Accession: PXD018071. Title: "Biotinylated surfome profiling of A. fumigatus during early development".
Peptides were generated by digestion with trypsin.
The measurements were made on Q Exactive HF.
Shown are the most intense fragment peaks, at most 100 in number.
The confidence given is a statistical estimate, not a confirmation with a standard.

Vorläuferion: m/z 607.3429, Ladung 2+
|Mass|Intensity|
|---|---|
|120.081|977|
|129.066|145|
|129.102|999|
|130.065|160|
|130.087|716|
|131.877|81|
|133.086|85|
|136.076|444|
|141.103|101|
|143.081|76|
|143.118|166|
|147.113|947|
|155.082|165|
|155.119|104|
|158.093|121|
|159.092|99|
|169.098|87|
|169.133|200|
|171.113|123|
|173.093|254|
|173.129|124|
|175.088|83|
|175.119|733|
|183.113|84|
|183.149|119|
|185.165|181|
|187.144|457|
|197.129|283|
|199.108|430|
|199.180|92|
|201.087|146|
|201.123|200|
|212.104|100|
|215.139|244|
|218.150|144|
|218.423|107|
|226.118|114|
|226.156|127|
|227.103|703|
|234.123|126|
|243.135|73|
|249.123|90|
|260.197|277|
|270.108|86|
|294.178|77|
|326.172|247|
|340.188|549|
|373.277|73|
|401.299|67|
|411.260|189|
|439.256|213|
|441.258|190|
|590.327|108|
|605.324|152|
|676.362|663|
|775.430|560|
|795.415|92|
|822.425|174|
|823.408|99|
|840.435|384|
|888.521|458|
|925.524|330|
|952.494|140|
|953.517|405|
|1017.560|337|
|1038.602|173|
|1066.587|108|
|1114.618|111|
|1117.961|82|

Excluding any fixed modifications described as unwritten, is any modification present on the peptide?
The answer is no.

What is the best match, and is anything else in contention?
VPELVATTLDR (0.99)

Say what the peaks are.
158.093 -> y1-NH3, 169.133 -> a2, 175.119 -> y1, 197.129 -> b2, 326.172 -> b3, 340.188 -> int PEL, 411.260 -> a4, 439.256 -> b4, 605.324 -> y5, 676.362 -> y6, 775.430 -> y7, 888.521 -> y8, 1017.560 -> y9, 1114.618 -> y10

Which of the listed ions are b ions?
b2, b3 and b4.